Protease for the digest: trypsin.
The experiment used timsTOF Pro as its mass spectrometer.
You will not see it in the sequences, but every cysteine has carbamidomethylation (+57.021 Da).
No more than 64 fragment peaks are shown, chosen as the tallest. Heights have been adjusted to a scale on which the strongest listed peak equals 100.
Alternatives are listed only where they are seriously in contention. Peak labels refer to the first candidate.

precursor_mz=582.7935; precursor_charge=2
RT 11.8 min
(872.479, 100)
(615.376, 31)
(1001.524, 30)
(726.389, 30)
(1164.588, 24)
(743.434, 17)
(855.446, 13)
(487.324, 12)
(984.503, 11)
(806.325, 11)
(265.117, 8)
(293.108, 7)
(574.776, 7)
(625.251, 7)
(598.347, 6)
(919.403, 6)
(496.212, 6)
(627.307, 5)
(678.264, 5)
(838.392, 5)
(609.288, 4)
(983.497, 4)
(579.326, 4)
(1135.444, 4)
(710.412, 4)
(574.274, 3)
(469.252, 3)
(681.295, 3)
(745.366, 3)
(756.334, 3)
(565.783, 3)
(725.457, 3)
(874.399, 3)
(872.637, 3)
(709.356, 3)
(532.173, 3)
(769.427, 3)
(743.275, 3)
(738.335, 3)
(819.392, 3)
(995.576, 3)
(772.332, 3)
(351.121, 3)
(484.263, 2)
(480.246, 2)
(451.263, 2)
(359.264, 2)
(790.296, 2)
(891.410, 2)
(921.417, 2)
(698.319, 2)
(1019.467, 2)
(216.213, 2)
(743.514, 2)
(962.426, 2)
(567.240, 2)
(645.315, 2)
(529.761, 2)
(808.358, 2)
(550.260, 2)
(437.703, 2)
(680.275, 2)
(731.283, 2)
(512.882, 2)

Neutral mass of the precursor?
It comes to 1163.572 Da, via (m/z − 1.00728) × 2.

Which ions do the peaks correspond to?
| m/z | ion |
|---|---|
| 359.264 | y3 +LVK |
| 487.324 | y4 +Q |
| 615.376 | y5 +Q |
| 743.434 | y6 +Q |
| 872.479 | y7 +E |
| 1001.524 | y8 +E |
| 293.108 | b2 +YE |
| 678.264 | b5 +EQQ |
| 806.325 | b6 +Q |
| 919.403 | b7 +L |
| 598.347 | y5-NH3 |
| 855.446 | y7-NH3 |
| 983.497 | y8-H2O |
| 984.503 | y8-NH3 |
| 265.117 | a2 |
| 891.410 | a7 |
| 574.274 | prec-NH3²⁺ |

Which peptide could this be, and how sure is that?
1. YEEQQQLVK (confident)

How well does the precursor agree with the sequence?
The calculated m/z is 582.7984, so the error is -8.4 ppm.

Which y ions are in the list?
y3, y4, y5, y6, y7 and y8.